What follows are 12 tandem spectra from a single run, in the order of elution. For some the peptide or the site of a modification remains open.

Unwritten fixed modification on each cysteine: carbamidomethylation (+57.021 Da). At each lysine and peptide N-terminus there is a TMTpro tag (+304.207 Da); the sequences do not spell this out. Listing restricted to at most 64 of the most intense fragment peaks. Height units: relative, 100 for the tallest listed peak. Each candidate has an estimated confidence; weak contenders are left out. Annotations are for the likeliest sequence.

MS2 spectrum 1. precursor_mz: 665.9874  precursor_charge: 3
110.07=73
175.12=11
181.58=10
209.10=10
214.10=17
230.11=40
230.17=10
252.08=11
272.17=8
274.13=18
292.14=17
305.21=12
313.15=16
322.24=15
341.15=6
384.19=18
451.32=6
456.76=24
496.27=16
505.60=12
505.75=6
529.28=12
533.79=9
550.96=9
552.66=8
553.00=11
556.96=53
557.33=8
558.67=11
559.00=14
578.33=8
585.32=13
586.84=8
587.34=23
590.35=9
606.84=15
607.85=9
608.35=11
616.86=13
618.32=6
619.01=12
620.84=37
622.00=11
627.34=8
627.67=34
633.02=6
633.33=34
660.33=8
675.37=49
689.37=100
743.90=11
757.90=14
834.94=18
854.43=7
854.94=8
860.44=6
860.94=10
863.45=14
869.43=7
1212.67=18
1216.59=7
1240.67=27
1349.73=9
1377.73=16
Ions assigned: [(110.07, "Imm-H"), (230.11, "y2"), (305.21, "intact tag"), (313.15, "y3-H3PO4"), (384.19, "y4-H3PO4"), (585.32, "b9++"), (620.84, "b10++"), (633.33, "precursor-H3PO4+++"), (689.37, "b11++"), (757.90, "b12++"), (834.94, "b14-H3PO4++"), (1212.67, "a10"), (1240.67, "b10"), (1349.73, "a11"), (1377.73, "b11")]
Leading candidate: HSLRAEGGGAHHAT(ph)PN, probability 90%
Elemental formula: C74[13C]7H128N27[15N]2O28P | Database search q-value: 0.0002

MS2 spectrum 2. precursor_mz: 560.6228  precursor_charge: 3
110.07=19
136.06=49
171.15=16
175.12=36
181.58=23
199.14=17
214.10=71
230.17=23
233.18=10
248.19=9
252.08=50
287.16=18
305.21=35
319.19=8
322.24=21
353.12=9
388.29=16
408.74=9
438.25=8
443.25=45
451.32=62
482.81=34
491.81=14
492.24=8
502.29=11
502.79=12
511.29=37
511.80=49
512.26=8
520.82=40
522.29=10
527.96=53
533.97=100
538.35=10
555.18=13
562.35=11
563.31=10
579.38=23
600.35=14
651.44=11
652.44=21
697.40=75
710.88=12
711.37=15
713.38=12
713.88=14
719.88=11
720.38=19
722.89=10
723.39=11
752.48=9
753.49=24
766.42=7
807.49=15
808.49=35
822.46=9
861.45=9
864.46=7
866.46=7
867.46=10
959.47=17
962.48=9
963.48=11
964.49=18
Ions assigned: [(175.12, "y1"), (305.21, "intact tag"), (408.74, "b5++"), (443.25, "b6-H3PO4++"), (492.24, "b6++"), (527.96, "precursor-H3PO4+++"), (563.31, "b3"), (600.35, "y6"), (697.40, "y7"), (766.42, "y8-H3PO4")]
Leading candidate: SNGPRS(ph)PPGTAVR, probability 90%
Elemental formula: C61[13C]7H116N21[15N]2O24P | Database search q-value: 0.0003

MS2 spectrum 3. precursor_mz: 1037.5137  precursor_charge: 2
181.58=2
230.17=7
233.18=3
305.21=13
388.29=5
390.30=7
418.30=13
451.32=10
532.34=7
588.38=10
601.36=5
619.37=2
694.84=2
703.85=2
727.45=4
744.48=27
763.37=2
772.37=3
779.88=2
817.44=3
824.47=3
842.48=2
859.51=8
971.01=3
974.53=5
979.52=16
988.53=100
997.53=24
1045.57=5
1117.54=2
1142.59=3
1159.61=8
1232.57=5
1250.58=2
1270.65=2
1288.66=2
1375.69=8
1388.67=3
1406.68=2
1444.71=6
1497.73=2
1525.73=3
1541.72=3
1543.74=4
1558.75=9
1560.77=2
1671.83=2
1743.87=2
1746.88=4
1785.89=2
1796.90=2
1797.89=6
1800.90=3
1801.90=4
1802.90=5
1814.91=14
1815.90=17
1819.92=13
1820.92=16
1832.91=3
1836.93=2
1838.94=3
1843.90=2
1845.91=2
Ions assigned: [(305.21, "intact tag"), (390.30, "a1"), (418.30, "b1"), (451.32, "y1"), (532.34, "b2"), (588.38, "y2"), (601.36, "b3-H3PO4"), (694.84, "b10-H3PO4++"), (727.45, "y3-NH3"), (744.48, "y3"), (763.37, "b11-H3PO4++"), (779.88, "y11-H3PO4++"), (817.44, "b5-H3PO4"), (842.48, "y4-NH3"), (859.51, "y4"), (988.53, "precursor-H3PO4++"), (1045.57, "y6"), (1117.54, "b8-H3PO4"), (1142.59, "y7-NH3"), (1159.61, "y7"), (1232.57, "b9-H3PO4"), (1270.65, "y8-H2O"), (1288.66, "y8"), (1375.69, "y9"), (1388.67, "b10-H3PO4"), (1444.71, "y10-H3PO4"), (1525.73, "b11-H3PO4"), (1558.75, "y11-H3PO4")]
Leading candidate: LNS(ph)SENGEDRHK, probability 75% or LNSS(ph)ENGEDRHK, probability 25%

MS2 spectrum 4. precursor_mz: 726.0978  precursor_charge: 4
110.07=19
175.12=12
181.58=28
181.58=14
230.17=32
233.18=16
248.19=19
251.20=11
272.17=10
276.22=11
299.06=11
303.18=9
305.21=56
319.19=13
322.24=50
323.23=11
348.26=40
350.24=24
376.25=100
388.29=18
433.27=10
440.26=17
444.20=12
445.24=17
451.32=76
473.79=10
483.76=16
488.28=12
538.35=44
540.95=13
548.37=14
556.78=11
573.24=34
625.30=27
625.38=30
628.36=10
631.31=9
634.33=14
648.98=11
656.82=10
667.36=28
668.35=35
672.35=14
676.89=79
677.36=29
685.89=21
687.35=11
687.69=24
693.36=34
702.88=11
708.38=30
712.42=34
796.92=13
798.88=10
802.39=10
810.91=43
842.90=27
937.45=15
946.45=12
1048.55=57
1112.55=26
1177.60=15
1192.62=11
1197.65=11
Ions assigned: [(305.21, "intact tag"), (445.24, "b9+++"), (451.32, "y1"), (473.79, "b5++"), (538.35, "y2"), (540.95, "b12+++"), (625.38, "y3"), (667.36, "b9++"), (702.88, "b10++"), (712.42, "y4"), (946.45, "b15-H3PO4++")]
Leading candidate: RLRTDNASDASESS(ph)DAESSSK, probability 55% or RLRTDNASDASES(ph)SDAESSSK, probability 35% or RLRTDNASDAS(ph)ESSDAESSSK, probability 5%

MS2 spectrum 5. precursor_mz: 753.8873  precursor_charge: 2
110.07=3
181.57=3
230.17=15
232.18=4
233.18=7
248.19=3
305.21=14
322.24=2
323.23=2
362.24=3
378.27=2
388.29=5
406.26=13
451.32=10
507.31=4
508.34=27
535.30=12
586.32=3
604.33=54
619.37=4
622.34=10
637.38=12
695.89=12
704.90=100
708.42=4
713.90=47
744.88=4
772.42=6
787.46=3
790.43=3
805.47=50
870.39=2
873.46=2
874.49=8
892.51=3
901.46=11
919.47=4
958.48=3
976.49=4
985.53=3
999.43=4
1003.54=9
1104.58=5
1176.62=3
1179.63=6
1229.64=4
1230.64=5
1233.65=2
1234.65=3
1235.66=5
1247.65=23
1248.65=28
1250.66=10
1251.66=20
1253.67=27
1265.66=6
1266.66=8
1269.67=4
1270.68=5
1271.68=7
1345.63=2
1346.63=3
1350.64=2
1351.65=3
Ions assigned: [(305.21, "intact tag"), (378.27, "a1"), (406.26, "b1"), (451.32, "y1"), (507.31, "a2"), (508.34, "y2"), (535.30, "b2"), (604.33, "b3-H3PO4"), (619.37, "y3-H2O"), (637.38, "y3"), (704.90, "precursor-H3PO4++"), (708.42, "y4"), (744.88, "precursor-H2O++"), (772.42, "b5-H3PO4"), (787.46, "y5-H2O"), (805.47, "y5"), (870.39, "b5"), (874.49, "y6-H3PO4"), (901.46, "b6-H3PO4"), (958.48, "b7-H3PO4"), (999.43, "b6"), (1003.54, "y7-H3PO4")]
Leading candidate: TES(ph)PAEGK, probability 99%
Elemental formula: C49[13C]14H106N11[15N]4O24P | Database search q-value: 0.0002

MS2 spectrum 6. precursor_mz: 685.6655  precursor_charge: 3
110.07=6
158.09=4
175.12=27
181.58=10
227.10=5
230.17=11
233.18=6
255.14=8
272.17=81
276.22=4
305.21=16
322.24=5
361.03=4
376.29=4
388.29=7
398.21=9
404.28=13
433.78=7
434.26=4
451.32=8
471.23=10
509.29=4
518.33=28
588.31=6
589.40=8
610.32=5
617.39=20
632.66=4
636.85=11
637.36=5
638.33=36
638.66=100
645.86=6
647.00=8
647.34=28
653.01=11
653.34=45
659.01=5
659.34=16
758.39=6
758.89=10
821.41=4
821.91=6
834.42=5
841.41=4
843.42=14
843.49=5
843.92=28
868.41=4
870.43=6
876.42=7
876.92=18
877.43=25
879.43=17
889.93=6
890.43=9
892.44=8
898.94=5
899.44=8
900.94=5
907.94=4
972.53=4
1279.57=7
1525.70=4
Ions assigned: [(158.09, "y1-NH3"), (175.12, "y1"), (255.14, "y2-NH3"), (272.17, "y2"), (305.21, "intact tag"), (376.29, "a1"), (404.28, "b1"), (518.33, "b2"), (589.40, "a3"), (617.39, "b3"), (653.01, "precursor-H3PO4+++"), (758.39, "b11++"), (758.89, "b11++ isotope"), (843.42, "b13-H3PO4++"), (843.49, "b5"), (843.92, "b13-H3PO4++ isotope"), (972.53, "b6")]
Leading candidate: VNVPEESRNGETS(ph)PR, probability 95%
Elemental formula: C75[13C]7H137N24[15N]2O33P

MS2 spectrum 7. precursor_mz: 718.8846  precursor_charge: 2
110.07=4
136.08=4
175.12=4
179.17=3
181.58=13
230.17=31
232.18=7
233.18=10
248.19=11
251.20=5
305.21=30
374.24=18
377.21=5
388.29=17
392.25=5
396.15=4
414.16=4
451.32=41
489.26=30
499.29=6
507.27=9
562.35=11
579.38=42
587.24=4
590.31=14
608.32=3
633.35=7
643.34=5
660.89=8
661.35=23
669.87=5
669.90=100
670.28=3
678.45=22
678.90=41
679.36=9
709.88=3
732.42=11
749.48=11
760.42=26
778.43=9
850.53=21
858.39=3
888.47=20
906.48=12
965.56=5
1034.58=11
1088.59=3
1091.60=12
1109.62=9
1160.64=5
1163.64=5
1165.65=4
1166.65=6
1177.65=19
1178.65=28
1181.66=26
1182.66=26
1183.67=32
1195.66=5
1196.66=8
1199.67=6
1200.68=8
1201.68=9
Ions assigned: [(305.21, "intact tag"), (451.32, "y1"), (489.26, "b2-H3PO4"), (562.35, "y2-NH3"), (579.38, "y2"), (587.24, "b2"), (590.31, "b3-H3PO4"), (661.35, "b4-H3PO4"), (669.90, "precursor-H3PO4++"), (670.28, "b3-H2O"), (678.45, "y3"), (709.88, "precursor-H2O++"), (749.48, "y4"), (760.42, "b5-H3PO4"), (850.53, "y5"), (858.39, "b5"), (888.47, "b6-H3PO4"), (965.56, "y6")]
Leading candidate: S(ph)DTAVQK, probability 99%
Elemental formula: C46[13C]14H104N11[15N]4O22P | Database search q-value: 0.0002

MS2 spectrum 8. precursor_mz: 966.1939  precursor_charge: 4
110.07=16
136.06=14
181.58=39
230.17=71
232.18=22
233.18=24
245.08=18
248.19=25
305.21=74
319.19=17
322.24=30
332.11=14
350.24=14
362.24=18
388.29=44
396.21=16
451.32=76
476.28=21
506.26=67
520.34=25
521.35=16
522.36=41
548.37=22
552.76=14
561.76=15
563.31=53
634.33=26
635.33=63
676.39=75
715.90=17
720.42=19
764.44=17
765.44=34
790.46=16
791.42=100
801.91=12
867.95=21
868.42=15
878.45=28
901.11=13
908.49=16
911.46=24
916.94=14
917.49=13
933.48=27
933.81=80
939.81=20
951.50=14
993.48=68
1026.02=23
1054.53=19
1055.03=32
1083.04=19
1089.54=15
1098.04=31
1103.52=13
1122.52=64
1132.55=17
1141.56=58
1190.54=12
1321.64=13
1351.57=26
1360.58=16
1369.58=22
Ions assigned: [(245.08, "internal-DE"), (305.21, "intact tag"), (332.11, "internal-SDE"), (362.24, "b1"), (451.32, "y1"), (476.28, "b2"), (520.34, "y2-H3PO4"), (563.31, "b3"), (676.39, "b4"), (715.90, "y10-H3PO4++"), (791.42, "b5"), (867.95, "y13-H3PO4++"), (878.45, "b6"), (911.46, "y14-H3PO4++"), (916.94, "y13++"), (993.48, "b7"), (1026.02, "y16-H3PO4++"), (1054.53, "y17-H3PO4++"), (1055.03, "y17-H3PO4++ isotope"), (1098.04, "y18-H3PO4++"), (1103.52, "y17++"), (1122.52, "b8"), (1141.56, "y19-H3PO4++"), (1190.54, "y19++"), (1321.64, "y22-H3PO4++"), (1351.57, "b10-H2O"), (1369.58, "b10")]
Leading candidate: GNSLDSDECSLSSGTQSSGCPVAESRRDS(ph)K, probability 90% or GNSLDSDECSLSSGTQSSGCPVAES(ph)RRDSK, probability 5%
Elemental formula: C137[13C]14H252N43[15N]4O64PS2

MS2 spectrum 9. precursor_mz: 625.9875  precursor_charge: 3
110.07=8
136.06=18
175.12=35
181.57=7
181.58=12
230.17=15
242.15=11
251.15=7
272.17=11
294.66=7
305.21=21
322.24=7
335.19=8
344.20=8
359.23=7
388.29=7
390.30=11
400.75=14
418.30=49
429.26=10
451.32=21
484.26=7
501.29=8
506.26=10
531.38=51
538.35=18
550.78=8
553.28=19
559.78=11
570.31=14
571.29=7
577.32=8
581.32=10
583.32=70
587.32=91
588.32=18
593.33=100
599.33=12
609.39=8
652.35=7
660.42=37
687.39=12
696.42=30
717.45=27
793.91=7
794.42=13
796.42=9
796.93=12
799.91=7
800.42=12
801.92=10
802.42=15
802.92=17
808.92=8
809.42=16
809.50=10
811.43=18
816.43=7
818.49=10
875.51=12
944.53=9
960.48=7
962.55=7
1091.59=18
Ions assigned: [(175.12, "y1"), (251.15, "y4-H3PO4++"), (294.66, "y5-H3PO4++"), (305.21, "intact tag"), (344.20, "y6-H3PO4++"), (390.30, "a1"), (418.30, "b1"), (501.29, "y4-H3PO4"), (531.38, "b2"), (559.78, "y11-H3PO4++"), (588.32, "y5-H3PO4"), (593.33, "precursor-H3PO4+++"), (660.42, "b3"), (687.39, "y6-H3PO4"), (717.45, "b4"), (816.43, "y7-H3PO4"), (818.49, "b5"), (875.51, "b6"), (944.53, "b7-H2O"), (960.48, "y9-H3PO4"), (962.55, "b7"), (1091.59, "b8")]
Leading candidate: LLEGTGSEVSS(ph)TRR, probability 50% or LLEGTGSEVSST(ph)RR, probability 40% or LLEGTGSEVS(ph)STRR, probability 5%

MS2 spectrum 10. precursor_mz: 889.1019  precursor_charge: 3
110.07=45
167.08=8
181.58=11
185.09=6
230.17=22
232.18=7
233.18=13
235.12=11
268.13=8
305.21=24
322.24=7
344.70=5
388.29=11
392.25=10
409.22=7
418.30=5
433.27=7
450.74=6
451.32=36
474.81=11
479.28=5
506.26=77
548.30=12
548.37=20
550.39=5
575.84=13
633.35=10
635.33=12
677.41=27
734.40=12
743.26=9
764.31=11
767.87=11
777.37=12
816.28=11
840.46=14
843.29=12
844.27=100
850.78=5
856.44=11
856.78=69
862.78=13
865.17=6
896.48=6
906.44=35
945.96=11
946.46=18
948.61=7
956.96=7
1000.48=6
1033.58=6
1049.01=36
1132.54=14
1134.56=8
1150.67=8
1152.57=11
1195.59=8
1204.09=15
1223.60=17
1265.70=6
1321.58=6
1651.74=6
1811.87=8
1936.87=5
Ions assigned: [(305.21, "intact tag"), (433.27, "b1"), (451.32, "y1"), (548.30, "b2"), (677.41, "y3"), (767.87, "b11++"), (777.37, "b4"), (856.44, "precursor-H3PO4+++"), (945.96, "b15-H3PO4++"), (946.46, "b15-H3PO4++ isotope"), (1033.58, "y7-H3PO4")]
Leading candidate: QDNDSNVRVSDSSLS(ph)PEK, probability 70% or QDNDSNVRVSDS(ph)SLSPEK, probability 10% or QDNDSNVRVSDSS(ph)LSPEK, probability 5% or something else, probability 15%

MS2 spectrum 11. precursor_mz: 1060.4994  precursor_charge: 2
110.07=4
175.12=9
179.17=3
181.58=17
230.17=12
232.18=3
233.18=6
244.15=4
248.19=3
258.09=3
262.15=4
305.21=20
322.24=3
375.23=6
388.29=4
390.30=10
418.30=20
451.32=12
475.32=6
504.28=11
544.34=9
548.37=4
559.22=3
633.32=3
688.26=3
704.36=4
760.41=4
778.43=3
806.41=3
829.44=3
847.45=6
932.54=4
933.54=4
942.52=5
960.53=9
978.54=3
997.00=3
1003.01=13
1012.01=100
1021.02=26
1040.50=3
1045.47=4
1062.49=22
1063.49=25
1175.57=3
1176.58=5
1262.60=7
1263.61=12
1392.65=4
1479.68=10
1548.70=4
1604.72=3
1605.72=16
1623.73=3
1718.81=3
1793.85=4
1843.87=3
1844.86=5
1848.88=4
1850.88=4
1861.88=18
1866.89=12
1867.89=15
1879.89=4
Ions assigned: [(175.12, "y1"), (262.15, "y2"), (305.21, "intact tag"), (375.23, "y3"), (390.30, "a1"), (418.30, "b1"), (475.32, "b2"), (504.28, "y4"), (544.34, "b3-H3PO4"), (559.22, "internal-PCTAE"), (633.32, "y5"), (688.26, "internal-PCTAEE"), (704.36, "y6"), (760.41, "b5-H3PO4"), (847.45, "b6-H3PO4"), (960.53, "b7-H3PO4"), (1040.50, "b7-H2O"), (1045.47, "y9-NH3"), (1062.49, "y9"), (1063.49, "y9 isotope"), (1175.57, "y10"), (1262.60, "y11"), (1604.72, "y15-H3PO4")]
Leading candidate: LGS(ph)SESLPCTAEELSR, probability 80% or LGSS(ph)ESLPCTAEELSR, probability 15%

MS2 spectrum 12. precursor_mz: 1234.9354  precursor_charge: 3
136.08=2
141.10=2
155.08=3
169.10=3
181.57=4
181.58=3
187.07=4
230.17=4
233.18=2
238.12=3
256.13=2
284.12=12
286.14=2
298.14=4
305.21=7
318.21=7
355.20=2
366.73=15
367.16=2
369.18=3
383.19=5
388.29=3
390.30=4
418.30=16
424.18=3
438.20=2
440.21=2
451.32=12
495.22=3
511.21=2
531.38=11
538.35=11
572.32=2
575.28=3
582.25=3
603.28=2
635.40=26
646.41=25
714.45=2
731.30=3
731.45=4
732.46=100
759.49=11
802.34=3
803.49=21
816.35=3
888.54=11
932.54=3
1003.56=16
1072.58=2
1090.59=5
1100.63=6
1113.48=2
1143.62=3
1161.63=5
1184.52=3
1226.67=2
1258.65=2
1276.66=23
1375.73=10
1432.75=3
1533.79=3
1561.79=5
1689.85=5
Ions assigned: [(136.08, "Imm-Y"), (141.10, "internal-PA-CO"), (155.08, "internal-PG"), (169.10, "internal-PA"), (187.07, "internal-AD"), (284.12, "internal-PGE"), (286.14, "internal-ADV"), (298.14, "internal-PAE"), (305.21, "intact tag"), (318.21, "y3++"), (366.73, "y4++"), (369.18, "internal-PAEA"), (383.19, "internal-PGEV"), (390.30, "a1"), (418.30, "b1"), (440.21, "internal-PGEVG"), (451.32, "y1"), (531.38, "b2"), (538.35, "y2"), (603.28, "internal-PGEVGY"), (635.40, "y3"), (646.41, "b3"), (714.45, "y4-H2O"), (732.46, "y4"), (759.49, "b4"), (803.49, "y5"), (888.54, "b5"), (932.54, "y6"), (1003.56, "b6"), (1072.58, "b7-H2O"), (1090.59, "b7"), (1100.63, "y8"), (1143.62, "b8-H2O"), (1161.63, "b8"), (1226.67, "y10-H3PO4"), (1258.65, "b9-H2O"), (1276.66, "b9"), (1375.73, "b10"), (1432.75, "b11"), (1533.79, "y13-H3PO4"), (1561.79, "b12"), (1689.85, "b13")]
Leading candidate: LIDLEDSADVGEQPGEVGYSGS(ph)PAEAPPSK, probability 90% or LIDLEDSADVGEQPGEVGYS(ph)GSPAEAPPSK, probability 10%
Elemental formula: C145[13C]14H251N34[15N]4O60P

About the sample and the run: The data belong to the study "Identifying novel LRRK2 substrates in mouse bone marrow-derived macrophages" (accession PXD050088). Sample origin: Mus musculus. The study asks how the Parkinson's disease-linked LRRK2 G2019S variant, and a kinase-dead D1994A mutant, change LRRK2 substrate phosphorylation in mouse bone marrow-derived macrophages after lysosomal damage. Wild-type and mutant macrophages, untreated or treated with LLOMe, were compared by TMTpro 16-plex proteomics and phosphoproteomics with four replicates per condition. Cells lysed in urea buffer, reduced, alkylated, digested with LysC and trypsin, TMTpro 16-plex labelled and pooled. Phosphopeptides enriched by sequential metal oxide affinity chromatography (SMOAC), basic reversed-phase fractionated, analysed on an Orbitrap Eclipse with HCD MS2 or SPS MS3. Conditions of this sample: material: bone marrow-derived macrophages. The digestion used trypsin. Which instrument and fragmentation? Orbitrap Eclipse and HCD.